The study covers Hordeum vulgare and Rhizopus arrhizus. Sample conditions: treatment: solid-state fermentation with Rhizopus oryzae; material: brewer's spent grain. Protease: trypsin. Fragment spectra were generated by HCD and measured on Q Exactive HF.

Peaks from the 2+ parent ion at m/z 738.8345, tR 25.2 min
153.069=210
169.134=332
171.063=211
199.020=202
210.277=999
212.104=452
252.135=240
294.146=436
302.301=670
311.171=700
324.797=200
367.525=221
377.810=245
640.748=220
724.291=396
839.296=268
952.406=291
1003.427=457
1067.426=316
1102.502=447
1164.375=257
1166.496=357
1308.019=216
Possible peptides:
1. NPVVDLDGDEM[Oxidation]TR, probability 0.90
PTMs: oxidation on M11; Formula: C59H97N17O25S; Monoisotopic mass: 1475.6562 Da; Share of listed intensity explained: 46%; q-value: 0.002; Observed mass: 1475.654 Da; Order taken from the database: N1-P2, L6-D7, G8-R13
Peak assignments:
153.069=210 "n/a"
169.134=332 "n/a"
171.063=211 "n/a"
199.020=202 "n/a"
210.277=999 "n/a"
212.104=452 "b2"
252.135=240 "n/a"
294.146=436 "b3-NH3"
302.301=670 "n/a"
311.171=700 "b3"
324.797=200 "n/a"
367.525=221 "n/a"
377.810=245 "n/a"
640.748=220 "n/a"
724.291=396 "y6"
839.296=268 "n/a"
952.406=291 "y8"
1003.427=457 "y9-CH4SO"
1067.426=316 "y9"
1102.502=447 "y10-CH4SO"
1164.375=257 "n/a"
1166.496=357 "y10"
1308.019=216 "n/a"